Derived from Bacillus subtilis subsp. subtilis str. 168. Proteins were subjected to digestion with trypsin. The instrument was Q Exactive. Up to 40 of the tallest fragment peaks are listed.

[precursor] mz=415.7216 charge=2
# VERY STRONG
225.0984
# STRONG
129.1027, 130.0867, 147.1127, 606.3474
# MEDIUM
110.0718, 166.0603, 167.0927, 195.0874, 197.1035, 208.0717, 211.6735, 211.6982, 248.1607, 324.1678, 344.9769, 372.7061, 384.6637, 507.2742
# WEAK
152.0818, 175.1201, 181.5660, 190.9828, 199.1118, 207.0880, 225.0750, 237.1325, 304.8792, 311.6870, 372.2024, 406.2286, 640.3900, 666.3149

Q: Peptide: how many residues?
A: Number of residues: 8.

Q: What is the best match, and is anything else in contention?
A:
#1 SHVTSATK - 99%

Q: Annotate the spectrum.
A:
110.0718 immonium H
129.1027 y1-H2O
130.0867 y1-NH3
147.1127 y1
197.1035 a2
207.0880 b2-H2O
225.0984 b2
237.1325 internal HV
248.1607 y2
324.1678 b3
372.2024 y7++
406.2286 y4
507.2742 y5
606.3474 y6
666.3149 b7-H2O